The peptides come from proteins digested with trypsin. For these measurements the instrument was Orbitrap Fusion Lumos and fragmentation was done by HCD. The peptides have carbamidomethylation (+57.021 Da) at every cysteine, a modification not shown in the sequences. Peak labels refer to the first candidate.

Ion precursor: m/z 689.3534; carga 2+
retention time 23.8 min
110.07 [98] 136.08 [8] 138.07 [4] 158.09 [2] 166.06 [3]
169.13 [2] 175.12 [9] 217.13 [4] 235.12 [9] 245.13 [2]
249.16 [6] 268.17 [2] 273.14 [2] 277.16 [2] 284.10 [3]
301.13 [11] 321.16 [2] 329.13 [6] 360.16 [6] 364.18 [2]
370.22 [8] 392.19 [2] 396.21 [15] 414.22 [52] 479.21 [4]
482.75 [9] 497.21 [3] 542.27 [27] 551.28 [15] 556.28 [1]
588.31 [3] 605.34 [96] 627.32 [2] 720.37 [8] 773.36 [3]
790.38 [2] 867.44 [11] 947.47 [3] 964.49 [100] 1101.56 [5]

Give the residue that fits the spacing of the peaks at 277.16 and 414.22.
The interval measures 137.06 and matches histidine (H), residue mass 137.06.

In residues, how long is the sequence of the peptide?
Length: 11 residues.

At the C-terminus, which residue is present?
R, arginine.

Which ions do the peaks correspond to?
175.12 y1, 605.34 y5, 720.37 y6, 867.44 y7, 964.49 y8, 482.75 y8^2+, 1101.56 y9, 551.28 y9^2+, 277.16 b2, 414.22 b3, 773.36 b6, 158.09 y1-17, 321.16 y2-17, 392.19 y3-17, 588.31 y5-17, 947.47 y8-17, 542.27 y9-18^2+, 396.21 b3-18, 249.16 a2, 217.13 int PF-28, 235.12 int HP, 245.13 int PF, 268.17 int PVA, 273.14 int YH-28, 301.13 int YH, 360.16 int PFD, 497.21 int HPFD, 556.28 int PFDPV, 627.32 int PFDPVA, 110.07 Imm-H, 136.08 Imm-Y

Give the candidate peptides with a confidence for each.
IYHPFDPVAYR, probability 99%

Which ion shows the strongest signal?
Peak m/z 964.49 -> y8: the last 8 residues (PFDPVAYR), charge 1+.

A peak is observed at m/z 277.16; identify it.
mz=277.16; ion=b2; description=the first 2 residues (IY), charge 1+

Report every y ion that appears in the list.
y1, y5, y6, y7, y8 and y9.